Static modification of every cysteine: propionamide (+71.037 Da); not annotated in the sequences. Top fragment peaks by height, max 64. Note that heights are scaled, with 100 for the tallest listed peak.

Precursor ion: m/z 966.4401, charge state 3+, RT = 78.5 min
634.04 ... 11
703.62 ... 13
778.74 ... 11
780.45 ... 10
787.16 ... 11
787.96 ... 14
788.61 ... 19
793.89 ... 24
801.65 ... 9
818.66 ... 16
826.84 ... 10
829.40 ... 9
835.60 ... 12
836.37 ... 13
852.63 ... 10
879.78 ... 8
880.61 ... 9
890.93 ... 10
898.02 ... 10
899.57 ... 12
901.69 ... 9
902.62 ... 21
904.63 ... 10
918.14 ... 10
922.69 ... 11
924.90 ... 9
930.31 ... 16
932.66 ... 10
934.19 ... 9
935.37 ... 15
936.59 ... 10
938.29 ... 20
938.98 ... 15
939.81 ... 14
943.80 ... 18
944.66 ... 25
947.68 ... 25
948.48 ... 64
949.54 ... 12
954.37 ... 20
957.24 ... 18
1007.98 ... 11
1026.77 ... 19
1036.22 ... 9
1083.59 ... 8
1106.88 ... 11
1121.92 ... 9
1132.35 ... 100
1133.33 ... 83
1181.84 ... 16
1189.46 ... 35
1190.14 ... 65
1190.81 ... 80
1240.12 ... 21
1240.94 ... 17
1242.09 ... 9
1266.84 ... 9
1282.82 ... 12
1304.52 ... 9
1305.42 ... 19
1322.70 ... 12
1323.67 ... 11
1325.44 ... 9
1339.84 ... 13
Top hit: not identified
Observed mass: 2896.298 Da

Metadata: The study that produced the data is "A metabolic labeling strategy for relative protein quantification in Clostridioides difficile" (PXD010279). Source organism: Clostridioides difficile 630. Sample details: strain: 630Δerm; material: cells; extract: cytosolic protein fraction; medium: brain heart infusion (BHI) complex medium; time: late exponential phase; internal standard: 15N-labelled cells grown on 15N-CDCM. Protein cleavage by trypsin. Run on LTQ Orbitrap Velos, fragmented with CID. The fragment scans are low resolution (about ±0.5 m/z).